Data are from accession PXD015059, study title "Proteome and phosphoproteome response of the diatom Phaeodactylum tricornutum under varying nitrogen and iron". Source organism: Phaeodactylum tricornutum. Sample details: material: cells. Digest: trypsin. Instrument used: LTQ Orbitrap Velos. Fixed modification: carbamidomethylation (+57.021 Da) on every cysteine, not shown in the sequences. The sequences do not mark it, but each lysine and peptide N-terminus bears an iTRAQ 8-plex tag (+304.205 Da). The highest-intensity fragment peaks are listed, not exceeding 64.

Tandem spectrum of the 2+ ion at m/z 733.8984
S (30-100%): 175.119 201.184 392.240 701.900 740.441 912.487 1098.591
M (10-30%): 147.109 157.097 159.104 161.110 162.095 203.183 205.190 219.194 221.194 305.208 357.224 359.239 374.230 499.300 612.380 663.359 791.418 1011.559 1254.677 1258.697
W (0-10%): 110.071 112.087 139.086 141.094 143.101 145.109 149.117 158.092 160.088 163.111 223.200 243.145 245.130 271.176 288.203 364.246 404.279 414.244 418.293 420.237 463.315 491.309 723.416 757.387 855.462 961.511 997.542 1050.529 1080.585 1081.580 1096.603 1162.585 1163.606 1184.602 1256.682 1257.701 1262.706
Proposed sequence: SVGDQLGM(ox)AIR (secure)
Theoretical neutral mass: 1465.7866 Da; Matched intensity: 40%; Cleavages seen: 8 of 10; Protein match: PDZ domain-containing protein (PTTT1_LOCUS28103, A0A8J9X4H1); Location: 104-114; Species: Phaeodactylum tricornutum; Observed mass: 1465.782 Da; Order taken from the database: G3-D4, L6-G7
Matched peaks: y1 +R = 175.119, y2 +I = 288.203, y3 +A = 359.239, b1 +S = 392.240, b2 +V = 491.309, b4 +GD = 663.359, b5 +Q = 791.418, b7 +LG = 961.511, y1-NH3 = 158.092, y2-NH3 = 271.176, y5-CH4SO = 499.300, y6-CH4SO = 612.380, y7-CH4SO = 740.441, y8-CH4SO = 855.462, y9-CH4SO = 912.487, y10-CH4SO = 1011.559, b9-NH3 = 1162.585, a1 = 364.246, a2 = 463.315, precursor-CH4SO^2+ = 701.900, imm. R-NH3 = 112.087